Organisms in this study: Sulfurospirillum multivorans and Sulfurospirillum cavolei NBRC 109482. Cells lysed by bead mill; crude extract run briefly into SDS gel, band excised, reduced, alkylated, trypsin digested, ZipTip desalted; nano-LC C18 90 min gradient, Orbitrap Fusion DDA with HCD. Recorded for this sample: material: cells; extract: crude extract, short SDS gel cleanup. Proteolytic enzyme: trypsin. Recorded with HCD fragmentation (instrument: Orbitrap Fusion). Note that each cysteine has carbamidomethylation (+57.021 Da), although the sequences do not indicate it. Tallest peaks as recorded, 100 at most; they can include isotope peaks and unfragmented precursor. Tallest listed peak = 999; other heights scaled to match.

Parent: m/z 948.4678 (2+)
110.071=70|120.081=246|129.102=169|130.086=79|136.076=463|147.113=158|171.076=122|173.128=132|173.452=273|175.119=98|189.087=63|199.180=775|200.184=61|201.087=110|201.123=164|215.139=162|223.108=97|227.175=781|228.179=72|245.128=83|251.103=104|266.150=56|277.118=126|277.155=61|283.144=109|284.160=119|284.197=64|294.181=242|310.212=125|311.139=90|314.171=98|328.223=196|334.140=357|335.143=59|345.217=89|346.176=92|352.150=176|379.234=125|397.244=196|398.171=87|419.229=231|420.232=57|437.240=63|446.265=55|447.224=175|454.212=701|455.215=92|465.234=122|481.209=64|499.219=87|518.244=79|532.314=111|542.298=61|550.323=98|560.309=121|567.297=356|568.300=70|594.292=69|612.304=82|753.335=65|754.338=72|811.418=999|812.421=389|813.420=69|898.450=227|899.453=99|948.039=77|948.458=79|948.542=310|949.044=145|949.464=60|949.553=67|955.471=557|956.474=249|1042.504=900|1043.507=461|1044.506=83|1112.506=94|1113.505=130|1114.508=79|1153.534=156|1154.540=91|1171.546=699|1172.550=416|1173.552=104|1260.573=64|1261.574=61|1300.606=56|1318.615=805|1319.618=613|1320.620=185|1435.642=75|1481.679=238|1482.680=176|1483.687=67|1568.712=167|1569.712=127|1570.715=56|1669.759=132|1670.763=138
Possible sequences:
1) ILTSYFESGSPFLCFK	confident
Modifications: only the fixed ones
Chemical formula: C90H130N18O25S
Calculated monoisotopic mass: 1894.9175 Da
Mass error: +1.9 ppm
Bond coverage: 13 of 15
Protein: Ribonucleoside-diphosphate reductase (nrdA, A0AA86AKR6)
Measured neutral mass: 1894.921 Da
Order not fixed by the main ion series: P11-F12
Fragment ions: y1 147.113, y2 294.181, y3 454.212, y4 567.297, y6 811.418, y7 898.450, y8 955.471, y9 1042.504, y10 1171.546, y11 1318.615, y12 1481.679, y13 1568.712, y14 1669.759, b2 227.175, b3 328.223, y1-H2O 129.102, y1-NH3 130.086, y2-NH3 277.155, y10-H2O 1153.534, y11-H2O 1300.606, b3-H2O 310.212, b4-H2O 397.244, b5-H2O 560.309, a2 199.180, int. TS-H2O 171.076, int. TS 189.087, int. LT 215.139, int. SY-CO 223.108, int. PF 245.128, int. SY 251.103, int. FE 277.118, int. YF-CO 283.144, int. YF 311.139, int. TSY-H2O 334.140, int. TSY 352.150, int. SYF 398.171, int. LTSY 465.234, int. TSYF 499.219, int. PFLC 518.244, Imm-F 120.081, Imm-Y 136.076, a2 iso1 200.184, b2 iso1 228.179, int. TSY-H2O iso1 335.143, y3 iso1 455.215, y4 iso1 568.300, y6 iso1 812.421, y6 iso2 813.420, y7 iso1 899.453, y8 iso1 956.474, y9 iso1 1043.507, y9 iso2 1044.506, y10-H2O iso1 1154.540, y10 iso1 1172.550, y10 iso2 1173.552, y11 iso1 1319.618, y11 iso2 1320.620, y12 iso1 1482.680, y12 iso2 1483.687, y13 iso1 1569.712, y13 iso2 1570.715, y14 iso1 1670.763